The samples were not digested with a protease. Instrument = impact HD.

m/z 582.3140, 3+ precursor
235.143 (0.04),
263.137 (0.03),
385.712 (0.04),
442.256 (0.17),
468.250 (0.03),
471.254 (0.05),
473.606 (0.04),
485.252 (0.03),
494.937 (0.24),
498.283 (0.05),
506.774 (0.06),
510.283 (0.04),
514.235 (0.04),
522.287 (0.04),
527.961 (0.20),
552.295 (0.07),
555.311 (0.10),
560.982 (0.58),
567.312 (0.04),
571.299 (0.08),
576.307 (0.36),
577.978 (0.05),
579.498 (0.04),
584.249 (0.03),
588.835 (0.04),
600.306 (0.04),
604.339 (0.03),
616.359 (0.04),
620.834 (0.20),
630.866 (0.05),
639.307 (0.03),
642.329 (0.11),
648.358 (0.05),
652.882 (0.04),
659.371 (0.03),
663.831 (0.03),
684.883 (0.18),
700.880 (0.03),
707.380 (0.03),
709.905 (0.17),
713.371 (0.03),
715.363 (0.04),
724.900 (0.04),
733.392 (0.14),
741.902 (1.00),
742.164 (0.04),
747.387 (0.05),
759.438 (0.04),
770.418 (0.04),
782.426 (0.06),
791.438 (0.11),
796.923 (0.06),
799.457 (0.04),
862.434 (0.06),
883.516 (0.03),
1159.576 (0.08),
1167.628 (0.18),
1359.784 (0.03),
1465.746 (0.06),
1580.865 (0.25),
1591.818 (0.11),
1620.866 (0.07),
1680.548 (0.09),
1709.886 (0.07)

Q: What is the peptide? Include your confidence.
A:
1. YVNKVEELKKKYGM[Oxidation]	very strong, 99%

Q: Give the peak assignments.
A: 514.235 -> y4; 642.329 -> y5 +K; 770.418 -> y6 +K; 385.712 -> y6^2; 883.516 -> y7 +L; 442.256 -> y7^2; 506.774 -> y8^2 +E; 571.299 -> y9^2 +E; 620.834 -> y10^2 +V; 684.883 -> y11^2 +K; 741.902 -> y12^2 +N; 494.937 -> y12^3; 791.438 -> y13^2 +V; 527.961 -> y13^3; 263.137 -> b2 +YV; 604.339 -> b5 +NKV; 733.392 -> b6 +E; 862.434 -> b7 +E; 616.359 -> b10^2 +LKK; 1359.784 -> b11 +K; 588.835 -> y10-64^2; 652.882 -> y11-64^2; 1465.746 -> y12-17; 709.905 -> y12-64^2; 759.438 -> y13-64^2; 782.426 -> y13-18^2; 235.143 -> a2; 560.982 -> parent-64^3; 576.307 -> parent-18^3; 471.254 -> int(NKVE)